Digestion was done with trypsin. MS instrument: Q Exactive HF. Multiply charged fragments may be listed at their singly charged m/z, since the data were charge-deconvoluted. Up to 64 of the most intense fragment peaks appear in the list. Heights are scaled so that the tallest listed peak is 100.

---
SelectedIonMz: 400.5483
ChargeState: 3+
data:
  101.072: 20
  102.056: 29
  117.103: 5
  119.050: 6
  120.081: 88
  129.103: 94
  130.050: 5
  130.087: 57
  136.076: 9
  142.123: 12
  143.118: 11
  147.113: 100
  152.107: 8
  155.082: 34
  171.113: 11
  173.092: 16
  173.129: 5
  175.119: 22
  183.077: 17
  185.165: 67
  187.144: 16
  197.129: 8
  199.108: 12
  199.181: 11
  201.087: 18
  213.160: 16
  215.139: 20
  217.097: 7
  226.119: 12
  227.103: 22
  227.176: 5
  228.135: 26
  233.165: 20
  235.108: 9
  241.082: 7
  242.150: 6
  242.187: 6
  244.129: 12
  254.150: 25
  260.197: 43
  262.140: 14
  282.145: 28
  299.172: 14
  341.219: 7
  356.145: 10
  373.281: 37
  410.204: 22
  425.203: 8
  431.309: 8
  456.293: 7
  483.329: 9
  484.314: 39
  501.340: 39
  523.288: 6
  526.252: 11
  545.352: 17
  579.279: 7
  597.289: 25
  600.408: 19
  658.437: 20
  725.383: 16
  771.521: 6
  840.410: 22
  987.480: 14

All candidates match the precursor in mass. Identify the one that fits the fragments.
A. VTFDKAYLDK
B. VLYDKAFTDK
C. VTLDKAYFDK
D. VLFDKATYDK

The peptide is VLFDKATYDK (D).

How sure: 0.99
Ion assignments: {"120.081": "immonium F", "129.103": "y1-H2O", "130.087": "y1-NH3", "136.076": "immonium Y", "147.113": "y1", "185.165": "a2", "213.160": "b2", "244.129": "y2-H2O", "262.140": "y2", "425.203": "y3", "526.252": "y4", "579.279": "y5-H2O", "597.289": "y5", "725.383": "y6", "840.410": "y7", "987.480": "y8"}